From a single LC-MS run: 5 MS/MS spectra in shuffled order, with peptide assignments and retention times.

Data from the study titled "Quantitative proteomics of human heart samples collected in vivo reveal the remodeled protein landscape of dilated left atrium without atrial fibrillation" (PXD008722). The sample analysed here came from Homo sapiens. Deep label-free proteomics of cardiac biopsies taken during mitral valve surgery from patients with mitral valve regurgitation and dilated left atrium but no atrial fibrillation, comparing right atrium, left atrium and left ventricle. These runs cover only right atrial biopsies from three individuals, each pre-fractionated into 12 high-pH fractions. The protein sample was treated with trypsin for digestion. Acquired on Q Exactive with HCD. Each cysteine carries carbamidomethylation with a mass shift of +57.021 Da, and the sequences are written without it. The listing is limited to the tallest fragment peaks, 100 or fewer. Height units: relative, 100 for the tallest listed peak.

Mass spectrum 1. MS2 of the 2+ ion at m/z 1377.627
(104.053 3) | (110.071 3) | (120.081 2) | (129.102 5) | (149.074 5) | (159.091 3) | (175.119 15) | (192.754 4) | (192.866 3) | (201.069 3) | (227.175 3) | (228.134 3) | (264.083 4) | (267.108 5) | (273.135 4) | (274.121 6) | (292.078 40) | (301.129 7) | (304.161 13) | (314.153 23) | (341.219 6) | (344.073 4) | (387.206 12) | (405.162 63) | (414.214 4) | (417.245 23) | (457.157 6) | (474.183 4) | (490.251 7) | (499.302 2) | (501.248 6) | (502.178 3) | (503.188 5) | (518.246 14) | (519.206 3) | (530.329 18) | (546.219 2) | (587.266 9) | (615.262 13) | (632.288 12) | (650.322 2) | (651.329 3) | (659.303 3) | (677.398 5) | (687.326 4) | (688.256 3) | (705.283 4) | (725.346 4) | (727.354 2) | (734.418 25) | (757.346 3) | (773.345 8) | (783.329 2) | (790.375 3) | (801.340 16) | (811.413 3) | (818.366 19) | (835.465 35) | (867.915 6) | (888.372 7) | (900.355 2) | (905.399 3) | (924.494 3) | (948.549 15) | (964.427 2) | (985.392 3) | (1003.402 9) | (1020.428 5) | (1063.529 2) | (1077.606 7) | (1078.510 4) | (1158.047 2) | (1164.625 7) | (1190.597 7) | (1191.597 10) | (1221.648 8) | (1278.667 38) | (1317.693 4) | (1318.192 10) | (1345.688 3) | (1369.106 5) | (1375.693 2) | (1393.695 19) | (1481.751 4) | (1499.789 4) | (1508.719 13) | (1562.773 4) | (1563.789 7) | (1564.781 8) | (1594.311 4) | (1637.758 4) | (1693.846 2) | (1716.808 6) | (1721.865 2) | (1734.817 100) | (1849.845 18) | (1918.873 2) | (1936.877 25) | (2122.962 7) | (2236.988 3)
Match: MCLLNWSDPEDDGGSEITGFIIER (prob. 0.99)
Peaks accounted for: 175.12 -> y_1, 304.16 -> y_2, 417.25 -> y_3, 530.33 -> y_4, 677.40 -> y_5, 734.42 -> y_6, 835.47 -> y_7, 948.55 -> y_8, 1164.63 -> y_10, 1221.65 -> y_11, 1278.67 -> y_12, 1393.70 -> y_13, 1508.72 -> y_14, 1637.76 -> y_15, 1734.82 -> y_16, 867.92 -> y_16^2, 1849.85 -> y_17, 1936.88 -> y_18, 2122.96 -> y_19, 2236.99 -> y_20, 292.08 -> b_2, 405.16 -> b_3, 518.25 -> b_4, 632.29 -> b_5, 818.37 -> b_6, 905.40 -> b_7, 1020.43 -> b_8, 1375.69 -> y_13-H2O, 1716.81 -> y_16-H2O, 1918.87 -> y_18-H2O, 615.26 -> b_5-NH3, 801.34 -> b_6-NH3, 888.37 -> b_7-NH3, 1003.40 -> b_8-NH3, 264.08 -> a_2, 490.25 -> a_4, 790.38 -> a_6, 1369.11 -> precursor-NH3^2, 227.18 -> internal LL, 228.13 -> internal LN, 273.14 -> internal NW-CO, 274.12 -> internal CL, 301.13 -> internal NW, 341.22 -> internal LLN, 387.21 -> internal CLL, 414.21 -> internal LNW, 457.16 -> internal DPED, 501.25 -> internal CLLN, 503.19 -> internal NWSD, 104.05 -> imm. M, 120.08 -> imm. F, 159.09 -> imm. W
Eluted at 56.4 min

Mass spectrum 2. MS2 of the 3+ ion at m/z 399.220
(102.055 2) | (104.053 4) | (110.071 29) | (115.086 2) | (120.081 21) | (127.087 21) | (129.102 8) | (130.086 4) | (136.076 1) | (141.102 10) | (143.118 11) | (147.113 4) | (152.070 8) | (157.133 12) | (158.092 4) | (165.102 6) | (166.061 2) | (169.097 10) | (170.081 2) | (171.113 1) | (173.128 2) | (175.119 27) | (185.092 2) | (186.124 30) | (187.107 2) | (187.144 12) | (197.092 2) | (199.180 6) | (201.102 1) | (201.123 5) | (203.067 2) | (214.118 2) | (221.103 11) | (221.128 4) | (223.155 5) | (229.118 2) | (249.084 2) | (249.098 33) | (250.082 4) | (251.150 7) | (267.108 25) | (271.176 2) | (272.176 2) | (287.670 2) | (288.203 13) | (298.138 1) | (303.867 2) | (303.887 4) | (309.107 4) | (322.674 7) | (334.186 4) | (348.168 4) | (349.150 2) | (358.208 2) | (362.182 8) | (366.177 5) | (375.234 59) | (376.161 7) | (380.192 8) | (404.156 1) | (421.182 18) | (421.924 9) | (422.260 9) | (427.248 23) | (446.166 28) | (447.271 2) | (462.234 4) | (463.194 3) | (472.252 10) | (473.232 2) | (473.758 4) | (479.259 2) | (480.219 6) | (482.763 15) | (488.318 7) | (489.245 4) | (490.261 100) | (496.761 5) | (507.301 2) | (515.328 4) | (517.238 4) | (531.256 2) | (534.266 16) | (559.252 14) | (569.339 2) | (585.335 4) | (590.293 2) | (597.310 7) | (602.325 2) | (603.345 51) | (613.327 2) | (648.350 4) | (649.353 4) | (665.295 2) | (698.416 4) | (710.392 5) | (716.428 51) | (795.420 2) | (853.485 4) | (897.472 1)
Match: NVEHIIDSLR (prob. 0.99)
Peaks accounted for: 175.12 -> y_1, 288.20 -> y_2, 375.23 -> y_3, 490.26 -> y_4, 603.35 -> y_5, 716.43 -> y_6, 853.49 -> y_7, 427.25 -> y_7^2, 214.12 -> b_2, 480.22 -> b_4, 158.09 -> y_1-NH3, 271.18 -> y_2-NH3, 358.21 -> y_3-NH3, 472.25 -> y_4-H2O, 473.23 -> y_4-NH3, 585.34 -> y_5-H2O, 698.42 -> y_6-H2O, 482.76 -> y_8-H2O^2, 197.09 -> b_2-NH3, 463.19 -> b_4-NH3, 186.12 -> a_2, 173.13 -> internal SL-CO, 201.12 -> internal SL, 203.07 -> internal DS, 223.16 -> internal HI-CO, 229.12 -> internal VE, 249.10 -> internal EH-H2O, 251.15 -> internal HI, 267.11 -> internal EH, 348.17 -> internal VEH-H2O, 362.18 -> internal EHI-H2O, 366.18 -> internal VEH, 380.19 -> internal EHI, 479.26 -> internal VEHI, 102.06 -> imm. E, 110.07 -> imm. H
Eluted at 35.8 min

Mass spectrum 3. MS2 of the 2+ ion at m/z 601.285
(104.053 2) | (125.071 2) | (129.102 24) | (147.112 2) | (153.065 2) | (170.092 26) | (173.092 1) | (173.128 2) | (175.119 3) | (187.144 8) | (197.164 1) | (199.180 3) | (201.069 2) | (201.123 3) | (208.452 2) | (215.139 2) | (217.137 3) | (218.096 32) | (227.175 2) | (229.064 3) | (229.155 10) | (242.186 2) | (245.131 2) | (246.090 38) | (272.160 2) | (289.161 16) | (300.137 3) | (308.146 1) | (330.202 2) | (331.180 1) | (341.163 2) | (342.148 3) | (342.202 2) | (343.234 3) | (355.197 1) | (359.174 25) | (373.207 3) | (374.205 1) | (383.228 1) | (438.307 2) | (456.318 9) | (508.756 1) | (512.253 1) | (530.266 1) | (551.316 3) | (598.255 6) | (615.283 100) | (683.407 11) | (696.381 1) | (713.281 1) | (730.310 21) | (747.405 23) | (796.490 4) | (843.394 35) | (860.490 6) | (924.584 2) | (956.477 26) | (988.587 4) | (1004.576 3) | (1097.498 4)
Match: NMIIDPNDNR (prob. 0.99)
Peaks accounted for: 175.12 -> y_1, 289.16 -> y_2, 615.28 -> y_5, 308.15 -> y_5^2, 730.31 -> y_6, 843.39 -> y_7, 956.48 -> y_8, 246.09 -> b_2, 359.17 -> b_3, 598.26 -> y_5-NH3, 713.28 -> y_6-NH3, 229.06 -> b_2-NH3, 341.16 -> b_3-H2O, 342.15 -> b_3-NH3, 218.10 -> a_2, 331.18 -> a_3, 199.18 -> internal II-CO, 217.14 -> internal MI-CO, 227.18 -> internal II, 245.13 -> internal MI, 342.20 -> internal IID, 104.05 -> imm. M
Probably co-isolated: TLKIPAM(+15.99)TIAK, charge 2, m/z 601.86; its peaks: 147.11 -> y_1, 215.14 -> b_2, 343.23 -> b_3, 456.32 -> b_4, 747.41 -> y_7, 860.49 -> y_8, 988.59 -> y_9
Eluted at 25.9 min

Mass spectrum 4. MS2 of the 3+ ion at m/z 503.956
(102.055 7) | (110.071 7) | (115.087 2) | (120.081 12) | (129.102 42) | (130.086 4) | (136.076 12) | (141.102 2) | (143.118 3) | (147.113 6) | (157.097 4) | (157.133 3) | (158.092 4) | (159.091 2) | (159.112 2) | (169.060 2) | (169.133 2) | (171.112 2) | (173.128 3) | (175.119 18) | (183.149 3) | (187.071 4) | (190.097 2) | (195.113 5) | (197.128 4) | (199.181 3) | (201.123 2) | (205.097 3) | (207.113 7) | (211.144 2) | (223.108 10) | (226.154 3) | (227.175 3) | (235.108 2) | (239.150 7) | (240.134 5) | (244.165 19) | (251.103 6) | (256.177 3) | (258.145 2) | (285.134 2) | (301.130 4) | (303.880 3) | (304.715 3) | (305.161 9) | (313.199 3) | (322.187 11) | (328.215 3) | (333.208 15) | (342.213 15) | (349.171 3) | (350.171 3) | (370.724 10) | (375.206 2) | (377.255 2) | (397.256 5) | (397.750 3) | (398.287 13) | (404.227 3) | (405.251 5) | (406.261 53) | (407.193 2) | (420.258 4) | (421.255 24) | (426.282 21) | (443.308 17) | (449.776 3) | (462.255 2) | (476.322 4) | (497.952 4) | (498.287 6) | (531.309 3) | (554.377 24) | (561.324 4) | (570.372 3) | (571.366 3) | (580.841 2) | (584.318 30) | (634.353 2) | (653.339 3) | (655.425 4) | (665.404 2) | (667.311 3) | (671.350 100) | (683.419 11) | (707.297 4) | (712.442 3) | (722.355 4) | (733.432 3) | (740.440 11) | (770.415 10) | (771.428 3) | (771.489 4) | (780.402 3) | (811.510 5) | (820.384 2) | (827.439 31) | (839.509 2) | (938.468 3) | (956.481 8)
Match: VRGLKEGVSYVFR (prob. 0.99)
Peaks accounted for: 175.12 -> y_1, 322.19 -> y_2, 421.26 -> y_3, 584.32 -> y_4, 671.35 -> y_5, 770.42 -> y_6, 827.44 -> y_7, 956.48 -> y_8, 256.18 -> b_2, 313.20 -> b_3, 426.28 -> b_4, 554.38 -> b_5, 683.42 -> b_6, 342.21 -> b_6^2, 740.44 -> b_7, 370.72 -> b_7^2, 839.51 -> b_8, 420.26 -> b_8^2, 158.09 -> y_1-NH3, 305.16 -> y_2-NH3, 404.23 -> y_3-NH3, 653.34 -> y_5-H2O, 938.47 -> y_8-H2O, 239.15 -> b_2-NH3, 120.08 -> b_2-NH3^2, 665.40 -> b_6-H2O, 333.21 -> b_6-H2O^2, 398.29 -> a_4, 655.43 -> a_6, 712.44 -> a_7, 811.51 -> a_8, 497.95 -> precursor-H2O^3, 129.10 -> internal GV-CO, 143.12 -> internal GL-CO, 157.10 -> internal GV, 169.06 -> internal EG-H2O, 171.11 -> internal GL, 187.07 -> internal EG, 223.11 -> internal SY-CO, 240.13 -> internal KE-H2O, 251.10 -> internal SY, 258.15 -> internal KE, 350.17 -> internal VSY, 407.19 -> internal GVSY, 102.06 -> imm. E, 136.08 -> imm. Y, 498.29 -> precursor-H2O^3 isotope
Eluted at 28.6 min

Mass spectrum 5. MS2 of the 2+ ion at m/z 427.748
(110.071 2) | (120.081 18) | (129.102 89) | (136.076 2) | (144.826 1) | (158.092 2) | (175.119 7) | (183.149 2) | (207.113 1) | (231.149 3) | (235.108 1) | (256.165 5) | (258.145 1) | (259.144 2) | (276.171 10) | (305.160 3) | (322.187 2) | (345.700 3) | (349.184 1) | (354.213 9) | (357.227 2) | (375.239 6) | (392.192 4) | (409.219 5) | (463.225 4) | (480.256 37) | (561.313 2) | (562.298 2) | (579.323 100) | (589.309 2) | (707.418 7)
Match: FKVASFR (prob. 0.99)
Peaks accounted for: 175.12 -> y_1, 322.19 -> y_2, 409.22 -> y_3, 480.26 -> y_4, 579.32 -> y_5, 707.42 -> y_6, 354.21 -> y_6^2, 276.17 -> b_2, 375.24 -> b_3, 158.09 -> y_1-NH3, 305.16 -> y_2-NH3, 392.19 -> y_3-NH3, 463.23 -> y_4-NH3, 561.31 -> y_5-H2O, 562.30 -> y_5-NH3, 345.70 -> y_6-NH3^2, 259.14 -> b_2-NH3, 357.23 -> b_3-H2O, 207.11 -> internal SF-CO, 235.11 -> internal SF, 258.15 -> internal VAS, 120.08 -> imm. F
Eluted at 22.0 min